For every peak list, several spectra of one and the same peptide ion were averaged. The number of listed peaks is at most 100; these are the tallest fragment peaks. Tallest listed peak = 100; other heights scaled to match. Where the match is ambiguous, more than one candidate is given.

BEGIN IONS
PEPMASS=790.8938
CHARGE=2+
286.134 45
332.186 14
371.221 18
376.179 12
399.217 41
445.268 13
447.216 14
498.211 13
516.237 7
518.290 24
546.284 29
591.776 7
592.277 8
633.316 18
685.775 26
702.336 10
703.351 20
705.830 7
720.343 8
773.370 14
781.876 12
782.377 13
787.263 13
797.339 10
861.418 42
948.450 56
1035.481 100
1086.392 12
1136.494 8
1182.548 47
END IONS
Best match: AVDLFSSASEEIQGK (0.99)
PTMs: none
Molecular formula: C68H109N17O26
Monoisotopic mass: 1579.7730 Da
Backbone bonds with an ion: 9 of 14
Interpreted peaks: 332.186 -> y(3), 445.268 -> y(4), 703.351 -> y(6), 861.418 -> y(8), 948.450 -> y(9), 1035.481 -> y(10), 1182.548 -> y(11), 591.776 -> y(11)²⁺, 705.830 -> y(13)²⁺, 286.134 -> b(3), 399.217 -> b(4), 546.284 -> b(5), 633.316 -> b(6), 720.343 -> b(7), 1136.494 -> b(11), 702.336 -> b(7)-H2O, 773.370 -> b(8)-H2O, 371.221 -> a(4), 518.290 -> a(5), 781.876 -> parent-H2O²⁺, 782.377 -> parent-NH3²⁺, 376.179 -> int DLF, 592.277 -> y(11)²⁺ M+1

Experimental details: Species: Zea mays. Fragmentation type: CID.